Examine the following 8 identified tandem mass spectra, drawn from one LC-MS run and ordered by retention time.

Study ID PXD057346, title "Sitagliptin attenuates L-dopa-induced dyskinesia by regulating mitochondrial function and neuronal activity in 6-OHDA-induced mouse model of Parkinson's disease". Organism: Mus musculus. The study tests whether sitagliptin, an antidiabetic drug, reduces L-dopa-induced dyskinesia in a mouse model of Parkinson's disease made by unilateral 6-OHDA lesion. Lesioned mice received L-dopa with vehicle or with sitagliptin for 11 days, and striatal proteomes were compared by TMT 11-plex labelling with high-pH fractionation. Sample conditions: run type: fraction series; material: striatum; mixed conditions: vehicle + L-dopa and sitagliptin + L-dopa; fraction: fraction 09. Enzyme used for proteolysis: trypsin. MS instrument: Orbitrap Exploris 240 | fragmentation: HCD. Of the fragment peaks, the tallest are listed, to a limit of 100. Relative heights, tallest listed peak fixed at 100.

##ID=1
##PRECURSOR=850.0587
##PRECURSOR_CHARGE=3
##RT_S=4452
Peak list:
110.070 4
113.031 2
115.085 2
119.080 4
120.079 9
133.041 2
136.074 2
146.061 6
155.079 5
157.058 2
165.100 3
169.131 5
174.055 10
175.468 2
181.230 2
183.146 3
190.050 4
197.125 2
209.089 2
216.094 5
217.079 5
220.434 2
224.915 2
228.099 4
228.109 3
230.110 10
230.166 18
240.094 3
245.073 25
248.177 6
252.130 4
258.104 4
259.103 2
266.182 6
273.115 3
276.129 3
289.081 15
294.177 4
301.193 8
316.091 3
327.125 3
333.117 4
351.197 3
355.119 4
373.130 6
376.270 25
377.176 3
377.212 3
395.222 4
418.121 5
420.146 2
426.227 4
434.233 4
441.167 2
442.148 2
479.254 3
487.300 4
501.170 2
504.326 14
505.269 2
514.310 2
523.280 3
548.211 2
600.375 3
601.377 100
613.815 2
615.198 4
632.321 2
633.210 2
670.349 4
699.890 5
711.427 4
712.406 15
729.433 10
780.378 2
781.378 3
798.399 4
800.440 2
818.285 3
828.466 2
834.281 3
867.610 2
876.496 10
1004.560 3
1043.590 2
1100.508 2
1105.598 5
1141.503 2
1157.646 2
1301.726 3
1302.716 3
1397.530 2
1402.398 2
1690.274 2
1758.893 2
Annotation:
376.270 → y1 +K(tmt)
504.326 → y2 +Q
601.377 → y3 +P
301.193 → y3^2
729.433 → y4 +Q
876.496 → y5 +F
1004.560 → y6 +Q
1105.598 → y7 +T
1301.726 → y9 +PV
699.890 → y10^2 +P
174.055 → b1 +(ac)-M
289.081 → b2 +D
418.121 → b3 +E
633.210 → b5 +QS
818.285 → b7 +QG
487.300 → y2-17
711.427 → y4-18
712.406 → y4-17
615.198 → b5-18
146.061 → a1
155.079 → int(GP)
169.131 → int(PV-28)
197.125 → int(PV)
216.094 → int(QS)
217.079 → int(DE-28)
230.110 → int(TQ)
240.094 → int(EQ-18)
245.073 → int(DE)
252.130 → int(GPP)
258.104 → int(EQ)
273.115 → int(SQG)
276.129 → int(QF)
294.177 → int(PPV)
333.117 → int(QGM(ox))
351.197 → int(GPPV)
355.119 → int(DEQ-18)
373.130 → int(DEQ)
377.176 → int(TQF)
395.222 → int(PPVT)
420.146 → int(SQGM(ox))
426.227 → int(PVTQ)
523.280 → int(PPVTQ)
670.349 → int(PPVTQF)
120.079 → immonium F
230.166 → tag ion
Peptide call: (ac)-MDEQSQGM(ox)QGPPVTQFQPQK(tmt) (prob. 99%)
Theoretical neutral mass: 2547.1937 Da
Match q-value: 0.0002
Measured neutral mass: 2547.154 Da
Stretches of unproven order: Q4-S5, Q6-G7, M8-G10, P12-V13

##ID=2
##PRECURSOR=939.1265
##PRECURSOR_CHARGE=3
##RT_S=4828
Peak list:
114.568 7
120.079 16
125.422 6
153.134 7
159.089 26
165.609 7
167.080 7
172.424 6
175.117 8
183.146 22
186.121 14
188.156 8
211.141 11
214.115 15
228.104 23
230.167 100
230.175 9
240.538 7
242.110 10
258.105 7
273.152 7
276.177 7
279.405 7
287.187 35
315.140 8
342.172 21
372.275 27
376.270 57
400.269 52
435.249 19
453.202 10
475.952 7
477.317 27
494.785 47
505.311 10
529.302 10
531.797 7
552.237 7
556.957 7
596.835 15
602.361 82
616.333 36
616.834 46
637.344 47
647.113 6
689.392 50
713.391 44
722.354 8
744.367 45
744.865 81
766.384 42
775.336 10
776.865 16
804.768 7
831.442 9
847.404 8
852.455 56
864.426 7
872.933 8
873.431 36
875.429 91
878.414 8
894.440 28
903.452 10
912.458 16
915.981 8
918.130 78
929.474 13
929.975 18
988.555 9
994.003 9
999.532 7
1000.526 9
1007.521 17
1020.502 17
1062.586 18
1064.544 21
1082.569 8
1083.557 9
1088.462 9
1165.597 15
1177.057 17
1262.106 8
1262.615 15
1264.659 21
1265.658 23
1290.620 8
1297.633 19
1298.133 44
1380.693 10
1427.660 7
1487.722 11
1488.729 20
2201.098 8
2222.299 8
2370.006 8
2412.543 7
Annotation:
376.270 → y1 +K(tmt)
477.317 → y2 +T
637.344 → y3 +C(cam)
766.384 → y4 +E
894.440 → y5 +Q
1007.521 → y6 +L
1064.544 → y7 +G
1165.597 → y8 +T
1264.659 → y9 +V
287.187 → b1 +(tmt)-G
400.269 → b2 +L
713.391 → b5 +PTD
435.249 → b6^2 +R
999.532 → b7-17
1487.722 → b11-64
372.275 → a2
120.079 → immonium F
159.089 → immonium W
230.167 → tag ion
1000.526 → b7-17 M+1
1265.658 → y9 M+1
Peptide call: (tmt)-GLPTDRFM(ox)WSDVTGLQEC(cam)TK(tmt) (prob. 99%)
Theoretical neutral mass: 2814.4086 Da
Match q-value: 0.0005
Protein match: Tectonin beta-propeller repeat-containing protein 1 (Tecpr1, Q80VP0)
Measured neutral mass: 2814.358 Da
Stretches of unproven order: P3-D5, F7-D11

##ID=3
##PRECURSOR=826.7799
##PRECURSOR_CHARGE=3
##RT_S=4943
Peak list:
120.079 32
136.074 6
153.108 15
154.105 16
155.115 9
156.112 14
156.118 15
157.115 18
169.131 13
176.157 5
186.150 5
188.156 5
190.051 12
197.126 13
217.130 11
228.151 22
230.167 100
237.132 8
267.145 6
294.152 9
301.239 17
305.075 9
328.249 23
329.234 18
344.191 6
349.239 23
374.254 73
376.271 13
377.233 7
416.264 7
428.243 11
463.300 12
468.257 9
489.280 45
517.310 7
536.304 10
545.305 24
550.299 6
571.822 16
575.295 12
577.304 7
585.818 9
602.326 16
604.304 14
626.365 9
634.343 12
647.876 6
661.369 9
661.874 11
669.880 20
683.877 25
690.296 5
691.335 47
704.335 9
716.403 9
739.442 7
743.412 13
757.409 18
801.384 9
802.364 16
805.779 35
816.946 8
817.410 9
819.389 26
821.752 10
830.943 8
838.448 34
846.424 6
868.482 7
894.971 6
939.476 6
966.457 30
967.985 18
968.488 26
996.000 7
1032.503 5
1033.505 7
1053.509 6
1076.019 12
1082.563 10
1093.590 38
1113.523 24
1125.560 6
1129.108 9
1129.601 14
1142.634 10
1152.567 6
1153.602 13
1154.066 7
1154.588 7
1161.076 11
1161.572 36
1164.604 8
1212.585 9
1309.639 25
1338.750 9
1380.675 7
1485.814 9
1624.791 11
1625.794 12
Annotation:
376.271 → y1 +K(tmt)
463.300 → y2 +S
626.365 → y3 +Y
739.442 → y4 +L
868.482 → y5 +E
1093.590 → y7 +PQ
377.233 → b1 +(tmt)-F
575.295 → b3-64
704.335 → b4-64
817.410 → b5-64
349.239 → a1
120.079 → immonium F
136.074 → immonium Y
230.167 → tag ion
Peptide call: (tmt)-FM(ox)DELFK(tmt)PQELYSK(tmt) (prob. 90%)
Theoretical neutral mass: 2477.3485 Da
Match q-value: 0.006
Protein match: Protein OSCP1 (Oscp1, Q8BHW2)
Measured neutral mass: 2477.318 Da
Stretches of unproven order: M2-K7, P8-Q9

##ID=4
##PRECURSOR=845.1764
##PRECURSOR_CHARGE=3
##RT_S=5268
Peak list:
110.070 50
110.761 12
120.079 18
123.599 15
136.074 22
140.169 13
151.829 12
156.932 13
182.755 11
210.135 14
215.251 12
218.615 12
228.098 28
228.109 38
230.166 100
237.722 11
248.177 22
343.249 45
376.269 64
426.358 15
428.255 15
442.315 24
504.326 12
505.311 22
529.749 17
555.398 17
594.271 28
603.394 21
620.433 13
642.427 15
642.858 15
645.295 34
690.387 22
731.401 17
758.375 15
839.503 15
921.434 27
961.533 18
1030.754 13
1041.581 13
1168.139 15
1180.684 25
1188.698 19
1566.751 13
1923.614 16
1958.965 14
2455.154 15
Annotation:
376.269 → y1 +K(tmt)
504.326 → y2 +Q
690.387 → y4 +GE
961.533 → y7 +SIA
343.249 → b1 +(tmt)-L
442.315 → b2 +V
555.398 → b3 +L
642.427 → b4 +S
839.503 → parent-17^3
230.166 → tag ion
Peptide call: (tmt)-LVLSSPRPVLAPLSIAGEQK(tmt) (prob. 90%)
Theoretical neutral mass: 2532.5409 Da
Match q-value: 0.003
Protein match: Phosphatidylinositol 4,5-bisphosphate 5-phosphatase A (Inpp5j, P59644)
Measured neutral mass: 2532.507 Da
Stretches of unproven order: S5-L13, S14-A16, G17-E18

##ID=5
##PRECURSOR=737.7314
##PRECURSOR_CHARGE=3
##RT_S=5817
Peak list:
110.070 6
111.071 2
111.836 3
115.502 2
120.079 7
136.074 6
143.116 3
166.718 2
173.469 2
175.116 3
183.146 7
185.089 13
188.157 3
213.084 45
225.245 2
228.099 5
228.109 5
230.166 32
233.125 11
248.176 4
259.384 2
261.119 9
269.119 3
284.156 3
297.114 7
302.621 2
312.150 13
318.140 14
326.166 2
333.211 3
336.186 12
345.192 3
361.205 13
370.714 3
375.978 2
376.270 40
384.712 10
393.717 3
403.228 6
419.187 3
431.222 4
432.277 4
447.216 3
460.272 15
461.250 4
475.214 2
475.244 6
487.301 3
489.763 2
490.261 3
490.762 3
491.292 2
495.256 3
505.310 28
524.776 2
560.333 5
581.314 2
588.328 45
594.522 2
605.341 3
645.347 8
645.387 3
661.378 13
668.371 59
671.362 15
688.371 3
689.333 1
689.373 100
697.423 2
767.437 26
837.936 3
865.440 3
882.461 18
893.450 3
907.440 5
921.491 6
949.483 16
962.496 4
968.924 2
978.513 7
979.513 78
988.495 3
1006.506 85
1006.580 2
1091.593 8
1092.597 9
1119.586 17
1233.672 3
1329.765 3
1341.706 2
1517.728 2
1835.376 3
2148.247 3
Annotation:
376.270 → y1 +K(tmt)
505.310 → y2 +E
668.371 → y3 +Y
767.437 → y4 +V
882.461 → y5 +D
979.513 → y6 +P
490.261 → y6^2
1092.597 → y7 +I
361.205 → b1 +(tmt)-M
460.272 → b2 +V
588.328 → b3 +Q
689.373 → b4 +T
949.483 → b6 +PY
1006.506 → b7 +G
1119.586 → b8 +I
487.301 → y2-18
865.440 → y5-17
962.496 → y6-17
671.362 → b4-18
988.495 → b7-18
333.211 → a1
432.277 → a2
560.333 → a3
661.378 → a4
921.491 → a6
978.513 → a7
1091.593 → a8
185.089 → int(PD-28)
213.084 → int(PD)
233.125 → int(PY-28)
261.119 → int(PY)
312.150 → int(PDV)
318.140 → int(PYG)
326.166 → int(IPD)
419.187 → int(TPYG)
431.222 → int(PYGI)
475.214 → int(PDVY)
136.074 → immonium Y
230.166 → tag ion
490.762 → y6^2 M+1
Peptide call: (tmt)-MVQTPYGIIPDVYEK(tmt) (prob. 99%)
Theoretical neutral mass: 2210.2063 Da
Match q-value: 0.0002
Protein match: Dual specificity protein phosphatase 14 (Dusp14, Q9JLY7)
Measured neutral mass: 2210.172 Da
Stretches of unproven order: P5-Y6

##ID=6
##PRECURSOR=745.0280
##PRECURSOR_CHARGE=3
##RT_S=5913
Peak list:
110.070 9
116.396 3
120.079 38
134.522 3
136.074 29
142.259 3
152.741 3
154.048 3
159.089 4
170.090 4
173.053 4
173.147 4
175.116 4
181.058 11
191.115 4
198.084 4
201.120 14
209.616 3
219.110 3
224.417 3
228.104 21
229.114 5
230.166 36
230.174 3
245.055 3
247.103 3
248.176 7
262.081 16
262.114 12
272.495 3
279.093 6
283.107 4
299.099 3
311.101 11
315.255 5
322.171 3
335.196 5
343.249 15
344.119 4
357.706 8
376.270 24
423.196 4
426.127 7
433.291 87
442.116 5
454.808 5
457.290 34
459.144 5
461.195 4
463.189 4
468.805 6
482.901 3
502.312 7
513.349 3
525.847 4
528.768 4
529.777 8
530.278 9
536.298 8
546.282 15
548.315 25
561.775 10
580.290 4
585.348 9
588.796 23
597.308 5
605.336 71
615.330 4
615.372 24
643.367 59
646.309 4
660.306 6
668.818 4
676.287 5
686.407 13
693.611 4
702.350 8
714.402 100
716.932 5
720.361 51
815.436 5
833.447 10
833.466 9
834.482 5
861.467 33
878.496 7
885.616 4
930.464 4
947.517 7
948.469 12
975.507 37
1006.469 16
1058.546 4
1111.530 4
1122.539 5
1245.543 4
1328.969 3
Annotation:
376.270 → y1 +K(tmt)
433.291 → y2 +G
548.315 → y3 +D
605.336 → y4 +G
720.361 → y5 +D
833.447 → y6 +L
948.469 → y7 +D
1111.530 → y8 +Y
343.249 → b1 +(tmt)-L
457.290 → b2 +N
643.367 → b3 +W
714.402 → b4 +A
861.467 → b5 +F
975.507 → b6 +N
1122.539 → b7 +M(ox)
702.350 → y5-18
815.436 → y6-18
930.464 → y7-18
1058.546 → b7-64
315.255 → a1
615.372 → a3
686.407 → a4
947.517 → a6
173.053 → int(DG)
191.115 → int(AF-28)
201.120 → int(DL-28)
219.110 → int(AF)
229.114 → int(DL)
262.081 → int(NM(ox))
262.114 → int(FN)
279.093 → int(YD)
283.107 → int(M(ox)Y-28)
311.101 → int(M(ox)Y)
426.127 → int(M(ox)YD)
120.079 → immonium F
136.074 → immonium Y
159.089 → immonium W
230.166 → tag ion
Peptide call: (tmt)-LNWAFNM(ox)YDLDGDGK(tmt) (prob. 99%)
Theoretical neutral mass: 2232.0927 Da
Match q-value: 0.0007
Protein match: Visinin-like protein 1 (Vsnl1, P62761)
Measured neutral mass: 2232.062 Da
Stretches of unproven order: none

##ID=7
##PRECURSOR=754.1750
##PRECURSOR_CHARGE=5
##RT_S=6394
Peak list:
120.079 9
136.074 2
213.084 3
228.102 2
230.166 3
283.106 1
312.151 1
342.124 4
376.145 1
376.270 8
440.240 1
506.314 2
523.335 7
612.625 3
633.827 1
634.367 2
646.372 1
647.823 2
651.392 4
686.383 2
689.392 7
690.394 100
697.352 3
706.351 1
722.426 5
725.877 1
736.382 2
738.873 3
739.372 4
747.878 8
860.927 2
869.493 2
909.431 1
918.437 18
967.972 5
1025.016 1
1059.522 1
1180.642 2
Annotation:
376.270 → y1 +K(tmt)
523.335 → y2 +F
651.392 → y3 +Q
722.426 → y4 +A
869.493 → y5 +F
1180.642 → y8 +PDV
686.383 → b4
647.823 → b9^2
697.352 → b10^2 +V
747.878 → b11^2 +T
860.927 → b13^2 +PE
918.437 → b14^2 +D
612.625 → b14^3
967.972 → b15^2 +V
506.314 → y2-17
634.367 → y3-17
738.873 → b11-18^2
739.372 → b11-17^2
909.431 → b14-18^2
1059.522 → b17-17^2
213.084 → int(PD)
312.151 → int(PDV)
342.124 → int(PED)
376.145 → int(YPD)
120.079 → immonium F
136.074 → immonium Y
230.166 → tag ion
Peptide call: (tmt)-DLIDRHGEEVTPEDVLSAAM(ox)YPDVFAQFK(tmt) (prob. 90%)
Theoretical neutral mass: 3765.8966 Da
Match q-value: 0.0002
Measured neutral mass: 3765.839 Da
Stretches of unproven order: D1-D4, R5-E9, P12-E13, L16-Y21, P22-V24

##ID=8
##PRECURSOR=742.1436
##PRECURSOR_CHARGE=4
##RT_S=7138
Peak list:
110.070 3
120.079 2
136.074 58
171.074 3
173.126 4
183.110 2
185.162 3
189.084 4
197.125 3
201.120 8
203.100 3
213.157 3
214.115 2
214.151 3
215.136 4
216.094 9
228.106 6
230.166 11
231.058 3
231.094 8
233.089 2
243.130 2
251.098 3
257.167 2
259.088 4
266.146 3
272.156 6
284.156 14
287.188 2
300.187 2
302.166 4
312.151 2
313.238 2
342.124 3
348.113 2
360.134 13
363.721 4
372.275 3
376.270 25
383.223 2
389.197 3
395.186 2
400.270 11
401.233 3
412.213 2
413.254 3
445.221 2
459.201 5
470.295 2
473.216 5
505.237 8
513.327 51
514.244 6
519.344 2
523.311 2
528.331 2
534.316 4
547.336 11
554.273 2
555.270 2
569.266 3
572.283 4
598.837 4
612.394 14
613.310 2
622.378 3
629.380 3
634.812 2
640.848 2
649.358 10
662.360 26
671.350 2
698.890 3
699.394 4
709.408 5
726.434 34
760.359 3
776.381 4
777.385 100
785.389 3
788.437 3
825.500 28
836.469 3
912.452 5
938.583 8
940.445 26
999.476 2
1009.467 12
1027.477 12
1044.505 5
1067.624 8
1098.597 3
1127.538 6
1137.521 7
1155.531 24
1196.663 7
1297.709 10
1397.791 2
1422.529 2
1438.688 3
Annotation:
376.270 → y1 +K(tmt)
513.327 → y2 +H
257.167 → y2^2
612.394 → y3 +V
726.434 → y4 +N
363.721 → y4^2
825.500 → y5 +V
413.254 → y5^2
938.583 → y6 +I
1067.624 → y7 +E
534.316 → y7^2
1196.663 → y8 +E
598.837 → y8^2
1297.709 → y9 +T
649.358 → y9^2
698.890 → y10^2 +V
287.188 → b1 +(tmt)-G
400.270 → b2 +I
547.336 → b3 +F
662.360 → b4 +D
777.385 → b5 +D
940.445 → b6 +Y
1027.477 → b7 +S
1155.531 → b8 +Q
709.408 → y4-17
640.848 → y9-17^2
1009.467 → b7-18
1137.521 → b8-18
1438.688 → b11-18
372.275 → a2
519.344 → a3
912.452 → a6
999.476 → a7
1127.538 → a8
171.074 → int(TS-18)
173.126 → int(SL-28)
183.110 → int(SL-18)
185.162 → int(LV-28)
189.084 → int(TS)
197.125 → int(IT-18)
201.120 → int(SL)
203.100 → int(TE-28)
213.157 → int(LV)
214.115 → int(VN)
215.136 → int(IT)
216.094 → int(SQ)
231.058 → int(DD)
231.094 → int(TE)
233.089 → int(YS-18)
243.130 → int(EI)
251.098 → int(YS)
259.088 → int(EE)
284.156 → int(ITS-18)
300.187 → int(SLV)
302.166 → int(ITS)
342.124 → int(TEE-18)
360.134 → int(TEE)
401.233 → int(TSLV)
459.201 → int(VTEE)
473.216 → int(TEEI)
110.070 → immonium H
120.079 → immonium F
136.074 → immonium Y
230.166 → tag ion
699.394 → y10^2 M+1
Peptide call: (tmt)-GIFDDYSQITSLVTEEIVNVHK(tmt) (prob. 99%)
Theoretical neutral mass: 2964.5850 Da
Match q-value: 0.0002
Protein match: Tyrosine-protein kinase Fer (Fer, P70451)
Measured neutral mass: 2964.545 Da
Stretches of unproven order: I9-L12